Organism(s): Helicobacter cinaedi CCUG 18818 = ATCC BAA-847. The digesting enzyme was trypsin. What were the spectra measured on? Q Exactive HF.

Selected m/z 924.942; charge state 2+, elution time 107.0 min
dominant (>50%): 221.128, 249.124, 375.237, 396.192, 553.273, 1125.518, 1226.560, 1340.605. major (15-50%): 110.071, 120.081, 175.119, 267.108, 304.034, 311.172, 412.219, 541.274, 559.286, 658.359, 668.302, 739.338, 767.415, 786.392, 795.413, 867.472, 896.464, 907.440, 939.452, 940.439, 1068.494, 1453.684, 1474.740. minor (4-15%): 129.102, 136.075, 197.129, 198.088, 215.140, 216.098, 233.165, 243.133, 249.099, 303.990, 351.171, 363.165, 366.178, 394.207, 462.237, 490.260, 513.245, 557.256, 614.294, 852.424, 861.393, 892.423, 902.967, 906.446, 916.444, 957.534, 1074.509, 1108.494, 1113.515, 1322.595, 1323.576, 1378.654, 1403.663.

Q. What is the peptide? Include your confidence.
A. TFFLNTGESIADTYNR (confidence 99%)

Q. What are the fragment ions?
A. 175.119 y1 +R | 553.273 y4 +TYN | 668.302 y5 +D | 739.338 y6 +A | 852.424 y7 +I | 939.452 y8 +S | 1068.494 y9 +E | 1125.518 y10 +G | 1226.560 y11 +T | 1340.605 y12 +N | 1453.684 y13 +L | 249.124 b2 +TF | 396.192 b3 +F | 1108.494 y10-NH3 | 1322.595 y12-H2O | 1323.576 y12-NH3 | 892.423 b8-H2O | 221.128 a2 | 198.088 internal-NT-H2O | 216.098 internal-NT | 120.081 imm(F) | 136.075 imm(Y)